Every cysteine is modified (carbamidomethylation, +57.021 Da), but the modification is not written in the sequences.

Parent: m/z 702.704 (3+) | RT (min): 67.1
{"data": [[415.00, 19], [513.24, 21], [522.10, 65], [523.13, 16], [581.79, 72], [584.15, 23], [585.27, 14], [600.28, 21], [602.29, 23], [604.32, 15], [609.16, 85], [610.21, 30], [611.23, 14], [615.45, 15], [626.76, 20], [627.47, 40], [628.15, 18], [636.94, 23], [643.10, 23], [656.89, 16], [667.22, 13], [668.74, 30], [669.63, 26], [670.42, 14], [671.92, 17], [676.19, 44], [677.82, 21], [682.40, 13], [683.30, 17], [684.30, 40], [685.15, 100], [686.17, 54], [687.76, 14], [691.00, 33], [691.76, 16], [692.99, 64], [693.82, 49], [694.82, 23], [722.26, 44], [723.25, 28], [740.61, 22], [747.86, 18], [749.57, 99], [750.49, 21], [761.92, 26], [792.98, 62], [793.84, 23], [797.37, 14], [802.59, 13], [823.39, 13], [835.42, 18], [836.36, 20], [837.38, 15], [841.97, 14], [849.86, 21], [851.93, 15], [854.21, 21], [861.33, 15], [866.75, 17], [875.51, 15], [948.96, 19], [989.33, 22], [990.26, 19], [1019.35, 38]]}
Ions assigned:
  749.57 b15^2
  609.16 y5
  522.10 y4
  692.99 b14^2
  792.98 b16^2
  722.26 y6
  627.47 b13-18^2
  610.21 y5 13C
  600.28 b6
  513.24 b5
  835.42 y7
  683.30 b7-18
  523.13 y4 13C
  797.37 y15^2
Leading candidate: SIAQISTPDASSILISPYDK
Confidence in the match: fairly confident, 90%
Modified residues: none | Molecular formula: C93H152N22O33 | Share of listed intensity explained: 33% | Bond coverage: 6 of 19 | Residues whose order the peaks leave open: S1-I5, T7-I13, P17-K20

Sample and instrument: The digesting enzyme was trypsin. Precursors were fragmented using CID. Fragment masses are of low resolution, good to about 0.5 m/z.